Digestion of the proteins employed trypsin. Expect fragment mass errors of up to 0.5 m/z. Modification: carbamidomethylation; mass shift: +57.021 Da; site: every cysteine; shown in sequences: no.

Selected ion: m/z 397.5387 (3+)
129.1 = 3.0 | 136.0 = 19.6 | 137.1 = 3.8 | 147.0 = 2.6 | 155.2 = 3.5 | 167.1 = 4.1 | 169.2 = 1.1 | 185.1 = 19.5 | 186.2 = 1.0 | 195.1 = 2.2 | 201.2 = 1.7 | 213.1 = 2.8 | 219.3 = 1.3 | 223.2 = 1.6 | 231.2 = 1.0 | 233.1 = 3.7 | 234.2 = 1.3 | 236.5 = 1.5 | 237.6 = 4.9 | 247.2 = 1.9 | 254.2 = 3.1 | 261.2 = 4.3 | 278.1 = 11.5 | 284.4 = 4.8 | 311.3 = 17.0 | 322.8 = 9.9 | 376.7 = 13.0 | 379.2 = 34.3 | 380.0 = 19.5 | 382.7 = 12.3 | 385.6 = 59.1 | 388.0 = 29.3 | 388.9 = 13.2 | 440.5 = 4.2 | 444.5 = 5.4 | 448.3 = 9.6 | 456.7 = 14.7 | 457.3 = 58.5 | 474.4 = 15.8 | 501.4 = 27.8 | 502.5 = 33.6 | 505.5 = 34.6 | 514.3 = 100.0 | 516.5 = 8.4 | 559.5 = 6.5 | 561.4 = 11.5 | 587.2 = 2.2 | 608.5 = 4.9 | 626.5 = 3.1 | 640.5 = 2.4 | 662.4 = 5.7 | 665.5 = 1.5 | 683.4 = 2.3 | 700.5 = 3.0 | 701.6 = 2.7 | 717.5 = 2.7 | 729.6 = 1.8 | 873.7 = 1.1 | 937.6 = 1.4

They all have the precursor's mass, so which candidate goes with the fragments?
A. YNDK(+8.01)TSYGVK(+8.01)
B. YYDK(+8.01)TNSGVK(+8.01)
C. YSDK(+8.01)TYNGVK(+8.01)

A fits best. b and y ion matches: 13 for A, 6 for B and 8 for C.

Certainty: 99%
Ions assigned: y9++ at 514.3, y8++ at 457.3, y9-H2O++ at 505.5, imm Y at 136.0, y3 at 311.3, y4 at 474.4, y5 at 561.4, b2 at 278.1, y6-H2O++ at 322.8, y8-H2O++ at 448.3, y6 at 662.4, y1 at 155.2, y2 at 254.2, b6 at 717.5, b8 at 937.6